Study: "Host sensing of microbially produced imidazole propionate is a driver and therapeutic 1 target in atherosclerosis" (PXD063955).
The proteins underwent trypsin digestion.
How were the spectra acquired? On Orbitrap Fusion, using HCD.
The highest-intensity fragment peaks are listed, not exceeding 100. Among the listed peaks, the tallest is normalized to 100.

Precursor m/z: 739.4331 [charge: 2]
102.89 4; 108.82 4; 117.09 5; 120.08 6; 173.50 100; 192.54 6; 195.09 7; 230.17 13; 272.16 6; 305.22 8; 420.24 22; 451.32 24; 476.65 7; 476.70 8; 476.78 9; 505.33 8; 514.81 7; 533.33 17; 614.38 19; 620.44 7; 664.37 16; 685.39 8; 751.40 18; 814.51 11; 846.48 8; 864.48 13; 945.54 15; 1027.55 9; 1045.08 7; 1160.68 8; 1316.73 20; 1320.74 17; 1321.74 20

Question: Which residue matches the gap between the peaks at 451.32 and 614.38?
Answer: That is a gap of 163.06, so it matches tyrosine (Y) (residue mass 163.06).

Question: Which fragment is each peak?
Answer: {"y1": 451.32, "b1": 420.24, "y2": 614.38, "b4": 751.40, "b2": 533.33, "b3": 664.37, "y5": 945.54, "b5": 864.48, "y4": 814.51, "b6": 1027.55, "whole tag": 305.22, "b5-H2O": 846.48, "a2": 505.33}

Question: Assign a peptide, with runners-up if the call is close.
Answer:
1) (tmtpro)-DIMSIYK(tmtpro), 99%

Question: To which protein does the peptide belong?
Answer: Ubiquitin-conjugating enzyme E2 Z (Ube2z, Q3UE37), residues 109 to 115.

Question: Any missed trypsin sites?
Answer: None were missed.

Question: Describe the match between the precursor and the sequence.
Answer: The deviation from the calculated m/z of 739.4326 is +0.6 ppm.

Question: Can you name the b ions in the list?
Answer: b1, b2, b3, b4, b5 and b6.